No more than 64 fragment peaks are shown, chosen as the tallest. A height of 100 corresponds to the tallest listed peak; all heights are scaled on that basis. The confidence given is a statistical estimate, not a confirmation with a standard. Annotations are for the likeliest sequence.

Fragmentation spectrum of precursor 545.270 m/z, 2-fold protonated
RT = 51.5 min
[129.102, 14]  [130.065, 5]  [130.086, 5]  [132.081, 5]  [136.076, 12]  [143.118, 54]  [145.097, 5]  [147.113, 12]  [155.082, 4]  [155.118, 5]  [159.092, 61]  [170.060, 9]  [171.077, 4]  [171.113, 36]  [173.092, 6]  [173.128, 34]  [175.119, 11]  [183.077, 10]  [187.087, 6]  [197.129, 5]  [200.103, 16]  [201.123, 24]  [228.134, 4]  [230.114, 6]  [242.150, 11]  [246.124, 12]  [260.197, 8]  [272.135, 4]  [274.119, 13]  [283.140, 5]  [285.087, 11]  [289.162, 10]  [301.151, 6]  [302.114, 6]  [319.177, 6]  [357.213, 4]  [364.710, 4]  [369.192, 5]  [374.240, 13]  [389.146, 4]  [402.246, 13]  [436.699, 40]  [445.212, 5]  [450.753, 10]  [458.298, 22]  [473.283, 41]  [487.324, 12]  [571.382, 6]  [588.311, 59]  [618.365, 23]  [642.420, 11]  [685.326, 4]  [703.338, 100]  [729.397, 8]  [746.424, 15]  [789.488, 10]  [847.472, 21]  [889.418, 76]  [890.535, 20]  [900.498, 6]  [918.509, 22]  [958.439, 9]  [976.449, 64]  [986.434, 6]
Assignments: 159.092 -> imm W | 173.128 -> a2 | 175.119 -> y1 | 201.123 -> b2 | 228.134 -> int(LN) | 246.124 -> int(SW-28) | 272.135 -> y2-17 | 274.119 -> int(SW) | 289.162 -> y2 | 302.114 -> int(WD) | 369.192 -> b3-18 | 389.146 -> int(SWD) | 402.246 -> y3 | 436.699 -> y7-17^2 | 445.212 -> y7^2 | 473.283 -> y4 | 588.311 -> y5 | 685.326 -> y6-18 | 703.338 -> y6 | 889.418 -> y7 | 958.439 -> y8-18 | 976.449 -> y8
Best match: LSWDDALNR, probability 0.99
Chemical formula: C47H72N14O16 | Calculated monoisotopic mass: 1088.5251 Da | Share of listed intensity explained: 55% | Cleavages seen: 8 of 8 | Neutral mass: 1088.525 Da | Residues whose order the peaks leave open: none

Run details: Organisms in this study: Sulfurospirillum multivorans and Sulfurospirillum cavolei NBRC 109482. Recorded for this sample: material: cells; extract: crude extract, short SDS gel cleanup. The peptides come from proteins digested with trypsin. Instrument: Orbitrap Fusion (fragmentation by HCD).